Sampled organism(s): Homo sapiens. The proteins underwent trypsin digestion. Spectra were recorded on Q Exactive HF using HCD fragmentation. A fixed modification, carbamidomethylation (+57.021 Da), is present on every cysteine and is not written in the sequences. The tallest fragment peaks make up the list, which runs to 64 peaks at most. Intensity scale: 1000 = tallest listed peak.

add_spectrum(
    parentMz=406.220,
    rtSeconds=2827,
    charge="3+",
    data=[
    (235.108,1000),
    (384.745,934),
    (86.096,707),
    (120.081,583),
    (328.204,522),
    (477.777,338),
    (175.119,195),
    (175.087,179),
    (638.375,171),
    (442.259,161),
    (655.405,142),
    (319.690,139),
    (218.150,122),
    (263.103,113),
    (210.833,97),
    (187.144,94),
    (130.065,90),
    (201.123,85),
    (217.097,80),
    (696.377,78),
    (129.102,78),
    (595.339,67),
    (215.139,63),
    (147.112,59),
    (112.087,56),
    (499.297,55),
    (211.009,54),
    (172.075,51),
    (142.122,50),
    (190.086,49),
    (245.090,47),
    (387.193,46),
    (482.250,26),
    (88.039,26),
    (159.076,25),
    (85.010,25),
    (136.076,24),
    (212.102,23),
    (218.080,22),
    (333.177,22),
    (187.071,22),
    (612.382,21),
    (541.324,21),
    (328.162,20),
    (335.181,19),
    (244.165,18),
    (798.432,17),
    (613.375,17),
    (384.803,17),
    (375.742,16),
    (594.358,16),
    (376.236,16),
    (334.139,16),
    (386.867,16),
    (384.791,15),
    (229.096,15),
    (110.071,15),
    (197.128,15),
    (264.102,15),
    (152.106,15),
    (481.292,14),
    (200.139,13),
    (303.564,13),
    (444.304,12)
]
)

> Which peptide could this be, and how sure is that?
DFADIPNLRR
Confidence in the match: very strong

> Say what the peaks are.
- a2, 235.108
- y6^2, 384.745
- Imm-L/I, 86.096
- Imm-F, 120.081
- y5^2, 328.204
- y8^2, 477.777
- y1, 175.119
- y5-NH3, 638.375
- y7^2, 442.259
- y5, 655.405
- y5-NH3^2, 319.690
- b2, 263.103
- Imm-R-NH3, 112.087
- b2-H2O, 245.090
- a1, 88.039
- AD-CO internal, 159.076
- PN internal, 212.102
- AD internal, 187.071
- y4-NH3, 541.324
- y6-NH3^2, 376.236
- b3, 334.139
- PNLR internal, 481.292
- y3, 444.304

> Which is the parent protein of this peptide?
Mimecan (OGN, P20774), residues 138 to 147.

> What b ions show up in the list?
b2 and b3.

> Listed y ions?
y1, y3, y5, y6, y7 and y8.